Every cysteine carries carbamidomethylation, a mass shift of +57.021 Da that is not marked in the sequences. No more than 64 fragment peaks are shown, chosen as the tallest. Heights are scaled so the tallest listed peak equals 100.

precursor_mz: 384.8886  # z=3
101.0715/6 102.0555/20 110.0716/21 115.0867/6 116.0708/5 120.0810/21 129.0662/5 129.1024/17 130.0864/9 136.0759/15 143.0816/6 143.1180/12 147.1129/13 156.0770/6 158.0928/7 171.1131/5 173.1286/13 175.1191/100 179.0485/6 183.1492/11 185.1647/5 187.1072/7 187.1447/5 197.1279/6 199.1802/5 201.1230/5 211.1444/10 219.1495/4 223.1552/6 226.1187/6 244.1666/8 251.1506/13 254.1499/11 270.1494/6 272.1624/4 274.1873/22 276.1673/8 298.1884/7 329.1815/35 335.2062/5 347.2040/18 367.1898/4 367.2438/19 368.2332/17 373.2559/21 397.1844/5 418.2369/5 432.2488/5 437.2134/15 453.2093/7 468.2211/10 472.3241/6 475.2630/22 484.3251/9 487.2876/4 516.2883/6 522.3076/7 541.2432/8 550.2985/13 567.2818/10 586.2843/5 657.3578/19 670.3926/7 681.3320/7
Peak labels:
- y1, 175.1191
- y2, 274.1873
- y3, 373.2559
- y4, 472.3241
- b4, 397.1844
- b5, 468.2211
- b7, 681.3320
- y1-17, 158.0928
- Imm-H, 110.0716
Top candidate: STHAAVNVVVR (99%)
Formula: C49H85N17O15
Mass error: +2.5 ppm
Matched intensity: 27%
Order not fixed by the main ion series: S1-A4, V6-N7

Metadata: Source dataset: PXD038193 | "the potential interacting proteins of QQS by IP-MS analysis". organism=Arabidopsis thaliana. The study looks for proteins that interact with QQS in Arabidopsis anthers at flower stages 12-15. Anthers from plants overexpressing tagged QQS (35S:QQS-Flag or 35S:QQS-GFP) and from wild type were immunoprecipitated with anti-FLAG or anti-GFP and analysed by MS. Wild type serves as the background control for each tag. Experimental condition: material: anthers; time: flower stage 12-15; genotype: wild type; extract: anti-FLAG immunoprecipitation. Proteolytic enzyme: trypsin. Spectra were recorded on LTQ using HCD fragmentation.